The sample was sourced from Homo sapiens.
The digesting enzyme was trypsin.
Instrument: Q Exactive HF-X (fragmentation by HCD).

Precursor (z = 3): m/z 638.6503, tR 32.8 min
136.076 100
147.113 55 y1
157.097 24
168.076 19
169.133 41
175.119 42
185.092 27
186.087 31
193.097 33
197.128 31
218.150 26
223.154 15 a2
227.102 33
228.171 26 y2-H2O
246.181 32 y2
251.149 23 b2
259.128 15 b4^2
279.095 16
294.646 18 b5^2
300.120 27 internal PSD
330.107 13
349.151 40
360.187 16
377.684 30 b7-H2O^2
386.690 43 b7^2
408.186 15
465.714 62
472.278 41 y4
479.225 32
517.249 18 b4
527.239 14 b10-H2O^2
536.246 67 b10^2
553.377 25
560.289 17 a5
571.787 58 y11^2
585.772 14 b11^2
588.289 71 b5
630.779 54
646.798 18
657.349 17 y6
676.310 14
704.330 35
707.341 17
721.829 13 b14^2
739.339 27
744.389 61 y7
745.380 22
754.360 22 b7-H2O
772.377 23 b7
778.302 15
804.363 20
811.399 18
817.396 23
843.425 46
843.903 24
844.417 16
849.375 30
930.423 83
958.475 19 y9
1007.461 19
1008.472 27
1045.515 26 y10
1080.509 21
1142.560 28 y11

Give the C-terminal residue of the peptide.
The residue is lysine (K).

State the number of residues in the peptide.
The peptide is 18 residues long.

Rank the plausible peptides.
HLEHAPSPSDVSNAPEVK
Reliability: 0.99
Other contenders: nothing close

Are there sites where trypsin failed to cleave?
Zero.

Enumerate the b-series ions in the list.
b2, b4, b5, b7, b10, b11 and b14.

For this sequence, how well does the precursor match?
m/z (calc) = 638.6499; error = +0.6 ppm.